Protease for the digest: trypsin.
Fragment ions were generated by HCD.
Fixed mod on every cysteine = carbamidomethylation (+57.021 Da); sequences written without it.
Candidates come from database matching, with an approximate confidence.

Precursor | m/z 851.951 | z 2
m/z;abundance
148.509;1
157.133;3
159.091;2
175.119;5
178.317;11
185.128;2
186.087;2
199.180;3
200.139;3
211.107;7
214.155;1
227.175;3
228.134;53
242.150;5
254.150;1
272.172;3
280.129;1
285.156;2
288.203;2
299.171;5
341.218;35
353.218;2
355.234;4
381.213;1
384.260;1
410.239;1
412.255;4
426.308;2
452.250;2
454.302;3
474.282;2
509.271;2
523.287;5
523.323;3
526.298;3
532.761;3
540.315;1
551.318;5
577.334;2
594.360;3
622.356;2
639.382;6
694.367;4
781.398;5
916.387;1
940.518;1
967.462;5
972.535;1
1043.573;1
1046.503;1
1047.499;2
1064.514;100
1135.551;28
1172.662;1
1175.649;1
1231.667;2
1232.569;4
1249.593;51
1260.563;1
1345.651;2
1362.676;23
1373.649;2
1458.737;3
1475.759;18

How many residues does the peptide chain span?
15 residues in total.

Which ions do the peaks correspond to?
1064.514 → y9
228.134 → b2
1249.593 → y11
341.218 → b3
1135.551 → y10
1362.676 → y12
1475.759 → y13
211.107 → b2-NH3
639.382 → b6
551.318 → b5-NH3
242.150 → internal QL
299.171 → internal LNA
175.119 → y1
781.398 → y6
967.462 → y8
1232.569 → y11-NH3
412.255 → internal LLNA
355.234 → internal QLL
694.367 → y5
200.139 → a2
199.180 → internal LL-CO
532.761 → y9^2+
1458.737 → y13-NH3
227.175 → internal LL
454.302 → b4
1345.651 → y12-NH3
474.282 → y3
288.203 → y2
622.356 → b6-NH3
159.091 → imm. W
426.308 → a4
186.087 → internal NA
1046.503 → y9-H2O
214.155 → internal QL-CO

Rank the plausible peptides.
VQLLNAPDASGYWLR
Confidence: 0.99

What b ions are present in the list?
b2, b3, b4 and b6.

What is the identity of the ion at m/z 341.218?
m/z 341.218 is due to b3, that is, the first 3 residues (VQL), charge 1+.